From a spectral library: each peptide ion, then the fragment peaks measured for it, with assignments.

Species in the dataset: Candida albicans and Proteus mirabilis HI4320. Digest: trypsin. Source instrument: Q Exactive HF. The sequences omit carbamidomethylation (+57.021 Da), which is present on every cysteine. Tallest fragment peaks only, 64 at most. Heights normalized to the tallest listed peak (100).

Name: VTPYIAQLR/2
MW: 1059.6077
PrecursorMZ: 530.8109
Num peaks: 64
120.081 27
128.108 27
129.102 13
130.086 13
133.043 16
136.076 38 Y immonium
138.091 11
141.103 6
143.118 13
147.113 17
157.134 16
158.092 6 y1-NH3
159.077 10
169.097 6
169.133 6
171.076 6
171.112 6
173.092 7
173.129 36 a2
175.119 36 y1
181.061 14
183.113 11 b2-H2O
185.130 7
199.072 9
200.104 10
201.087 13
201.124 20 b2
216.099 35
233.128 75
233.158 7
233.163 7
244.094 7
246.181 9
259.181 16
261.124 42
261.156 8
262.086 6
270.110 6
271.177 9 y2-NH3
277.156 7
284.126 8
287.135 35
287.175 13
290.082 9
302.802 7
313.189 10 IAQ internal
315.128 17
343.199 8
360.227 10
361.118 9
374.206 8 PYI internal
399.234 6 y3-NH3
414.201 6
416.262 11 y3
487.299 57 y4
489.266 7
526.306 7
560.312 26
600.383 100 y5
673.388 6
682.395 9
730.412 11
763.445 69 y6
860.498 53 y7
Posterior probability: 99%

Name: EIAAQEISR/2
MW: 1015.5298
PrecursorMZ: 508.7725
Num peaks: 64
120.081 22
129.066 18
129.103 58
130.087 41
136.076 28
147.113 42
152.056 8
155.117 8
158.092 23 y1-NH3
159.092 14
166.086 24
170.118 9
175.119 100 y1
183.113 10
186.123 9
187.107 7
193.109 41
197.128 37
200.103 10
201.123 9
204.134 34
215.139 76 a2
221.128 10
223.154 13
225.122 7 b2-H2O
241.111 8
243.134 10 b2
245.123 8 y2-NH3
247.110 12
258.108 8
262.152 16 y2
269.107 29
289.132 12
291.166 47
294.179 9
296.162 21 b3-H2O
305.160 15
306.160 19
334.153 9
344.145 10
362.103 24
375.234 19 y3
384.134 9
386.181 11
400.183 8 AAQE internal
404.248 9
447.190 7
473.229 8
474.213 13
491.238 11
499.160 49
504.278 23 y4
518.269 30
557.278 12
584.252 18
612.246 30
615.307 17 y5-NH3
631.349 21
632.338 29 y5
633.334 7
670.362 11
703.374 30 y6
769.424 12
774.411 53 y7
Posterior probability: 99%